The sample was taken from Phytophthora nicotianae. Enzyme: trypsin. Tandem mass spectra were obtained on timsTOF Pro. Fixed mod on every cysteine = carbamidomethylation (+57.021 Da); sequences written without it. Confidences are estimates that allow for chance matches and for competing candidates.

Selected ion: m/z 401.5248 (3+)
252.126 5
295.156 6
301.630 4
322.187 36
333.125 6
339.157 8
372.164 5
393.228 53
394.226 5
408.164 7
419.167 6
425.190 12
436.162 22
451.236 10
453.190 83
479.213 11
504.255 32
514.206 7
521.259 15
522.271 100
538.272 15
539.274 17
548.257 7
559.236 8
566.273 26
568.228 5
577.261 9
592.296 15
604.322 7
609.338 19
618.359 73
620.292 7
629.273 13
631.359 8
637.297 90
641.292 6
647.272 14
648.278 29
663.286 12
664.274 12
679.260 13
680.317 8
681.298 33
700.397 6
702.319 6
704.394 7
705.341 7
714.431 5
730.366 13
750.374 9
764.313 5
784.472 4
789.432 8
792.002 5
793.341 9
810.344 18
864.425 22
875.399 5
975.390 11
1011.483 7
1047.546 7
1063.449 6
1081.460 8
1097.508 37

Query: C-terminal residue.
Arginine (R)

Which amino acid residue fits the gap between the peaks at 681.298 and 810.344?
Gap: 129.046 | Match: glutamate (E) | Residue mass: 129.043

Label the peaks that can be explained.
522.271 [y4], 637.297 [y5], 453.190 [b4], 393.228 [y3], 1097.508 [y9-H2O], 322.187 [y2], 681.298 [b6], 504.255 [y4-H2O], 566.273 [b5], 864.425 [y7], 436.162 [b4-NH3], 810.344 [b7], 664.274 [b6-NH3], 425.190 [a4], 663.286 [b6-H2O], 750.374 [y6], 548.257 [b5-H2O]

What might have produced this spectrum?
- SNHNIDEAFR [high, 99%]

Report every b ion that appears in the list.
b4, b5, b6 and b7.

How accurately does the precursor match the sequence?
The calculated m/z equals 401.5231; accordingly, the error equals +4.1 ppm.

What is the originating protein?
Ras-related protein RAB1BV (AM587_10005606, A0A0W8AXF6), residues 1490 to 1499 (shared; other genes: 1).

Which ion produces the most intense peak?
The peak at m/z 522.271 is assigned to y4, which represents the last 4 residues (EAFR), charge 1+.